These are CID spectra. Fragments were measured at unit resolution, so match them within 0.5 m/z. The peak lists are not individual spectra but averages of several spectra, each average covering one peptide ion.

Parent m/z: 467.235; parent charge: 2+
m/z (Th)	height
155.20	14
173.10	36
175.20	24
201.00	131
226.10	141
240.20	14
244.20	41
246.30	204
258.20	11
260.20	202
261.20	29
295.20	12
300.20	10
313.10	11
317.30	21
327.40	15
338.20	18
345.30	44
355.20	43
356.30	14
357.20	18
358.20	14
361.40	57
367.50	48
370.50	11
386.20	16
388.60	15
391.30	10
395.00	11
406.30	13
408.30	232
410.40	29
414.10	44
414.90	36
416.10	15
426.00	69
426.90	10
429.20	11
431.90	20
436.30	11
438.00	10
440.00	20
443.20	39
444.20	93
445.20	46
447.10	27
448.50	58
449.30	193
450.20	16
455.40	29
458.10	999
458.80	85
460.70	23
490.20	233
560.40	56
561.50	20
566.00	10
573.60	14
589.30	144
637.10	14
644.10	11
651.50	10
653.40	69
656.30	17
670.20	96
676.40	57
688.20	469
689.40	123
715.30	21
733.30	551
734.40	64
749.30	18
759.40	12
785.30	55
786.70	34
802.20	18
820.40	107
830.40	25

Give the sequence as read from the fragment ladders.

The precursor at m/z 467.235 with charge 2+ has a neutral mass of 932.455 Da.

y ladder from the C-terminus, baseline water + proton = 19.018:
y1 175.20: +156.18 = R
y2 246.30: +71.10 = A
y4 490.20: +243.90 = perhaps D + E, or F + P, or L/I + M, or M(+15.99) + P (order unknown)
y5 589.30: +99.10 = V
y6 676.40: +87.10 = S
y7 733.30: +56.90 = G
y8 820.40: +87.10 = S
Interval from the last y ion to the full peptide (MH+): 113.06 = L/I

b ladder, read from the N-terminal end, beginning with a proton (1.007):
b2 201.00: +199.99 = perhaps A + E, or C + P, or L/I + S, or T + V (order unknown)
b4 345.30: +144.30 = perhaps G + S (order unknown)
b5 444.20: +98.90 = V
b7 688.20: +244.00 = perhaps D + E, or F + P, or L/I + M, or M(+15.99) + P (order unknown)
Remainder from the last b ion to MH+ minus water: 227.25 = perhaps A + R, or K/Q + V, or L/I + N (order unknown)

So far the sequence reads LSGSV<gap 244.00>AR, with masses in place of the unread parts. I and L are not distinguished.

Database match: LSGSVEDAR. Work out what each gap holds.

244.00: ED, 244.070 by calculation
Whole peptide: calculated 932.456 Da, measured 932.455.

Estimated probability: 99%
Ions assigned: 175.20 (y1), 246.30 (y2), 490.20 (y4), 589.30 (y5), 676.40 (y6), 733.30 (y7), 820.40 (y8), 201.00 (b2), 345.30 (b4), 444.20 (b5), 688.20 (b7), 715.30 (y7-H2O), 670.20 (b7-H2O), 173.10 (a2), 458.10 (prec-H2O++), 734.40 (y7 isotope)